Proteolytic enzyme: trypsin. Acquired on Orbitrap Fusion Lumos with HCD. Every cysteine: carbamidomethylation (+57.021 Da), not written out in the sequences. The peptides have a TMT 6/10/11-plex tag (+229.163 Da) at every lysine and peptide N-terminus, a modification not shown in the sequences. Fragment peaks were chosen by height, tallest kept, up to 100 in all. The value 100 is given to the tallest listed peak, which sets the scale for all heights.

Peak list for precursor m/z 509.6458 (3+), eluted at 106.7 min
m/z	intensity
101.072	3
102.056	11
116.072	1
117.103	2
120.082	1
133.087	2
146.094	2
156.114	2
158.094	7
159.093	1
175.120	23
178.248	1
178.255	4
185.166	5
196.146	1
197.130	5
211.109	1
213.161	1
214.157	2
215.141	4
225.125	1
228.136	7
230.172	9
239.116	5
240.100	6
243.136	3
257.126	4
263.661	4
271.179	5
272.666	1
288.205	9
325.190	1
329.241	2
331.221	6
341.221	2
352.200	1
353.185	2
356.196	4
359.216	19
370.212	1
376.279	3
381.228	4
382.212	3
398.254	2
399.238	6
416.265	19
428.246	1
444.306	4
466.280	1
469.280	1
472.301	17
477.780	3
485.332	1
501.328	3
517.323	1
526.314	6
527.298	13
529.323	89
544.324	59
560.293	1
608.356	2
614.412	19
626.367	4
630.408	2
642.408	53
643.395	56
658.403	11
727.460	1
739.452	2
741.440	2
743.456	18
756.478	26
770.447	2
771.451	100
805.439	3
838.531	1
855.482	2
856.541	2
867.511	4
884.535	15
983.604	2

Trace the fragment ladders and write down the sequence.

Precursor: m/z 509.6458; charge: 3+; neutral mass: 1525.916 Da.

The y-ion series, read from the C-terminus, with a start of 19.018 (water plus a proton):
y1 175.120: +156.102 = R
y2 288.205: +113.085 = L/I
y3 416.265: +128.060 = Q
y4 544.324: +128.059 = Q
y5 643.395: +99.071 = V
y6 756.478: +113.083 = L/I
Last y ion to MH+: 770.44 = a gap, left open

Take a proton (1.007) as the start and read the b series from the N-terminus:
b1 359.216: +358.209 = E with the terminal +229.16
b2 472.301: +113.085 = L/I
b3 529.323: +57.022 = G
b4 642.408: +113.085 = L/I
b5 771.451: +129.043 = E
b6 884.535: +113.084 = L/I
b7 983.604: +99.069 = V

The peptide comes out as ELGLEIVQQLR, calculated mass 1525.903 Da. The ladders do not distinguish L from I.

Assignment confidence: secure
Ion assignments: 101.072 = imm. Q; 102.056 = imm. E; 158.094 = y1-NH3; 175.120 = y1; 185.166 = internal IV-CO; 213.161 = internal IV; 215.141 = internal LE-CO; 225.125 = internal LE-H2O; 228.136 = internal VQ; 230.172 = cleaved tag; 243.136 = internal LE; 257.126 = internal QQ; 271.179 = y2-NH3; 272.666 = y4(2+); 288.205 = y2; 331.221 = a1; 341.221 = internal IVQ; 356.196 = internal VQQ; 359.216 = b1; 370.212 = internal QQL; 398.254 = y3-H2O; 399.238 = y3-NH3; 416.265 = y3; 444.306 = a2; 469.280 = internal IVQQ; 472.301 = b2; 501.328 = a3; 526.314 = y4-H2O; 527.298 = y4-NH3; 529.323 = b3; 544.324 = y4; 614.412 = a4; 626.367 = y5-NH3; 642.408 = b4; 643.395 = y5; 739.452 = y6-NH3; 743.456 = a5; 756.478 = y6; 771.451 = b5; 856.541 = a6; 867.511 = y7-H2O; 884.535 = b6; 983.604 = b7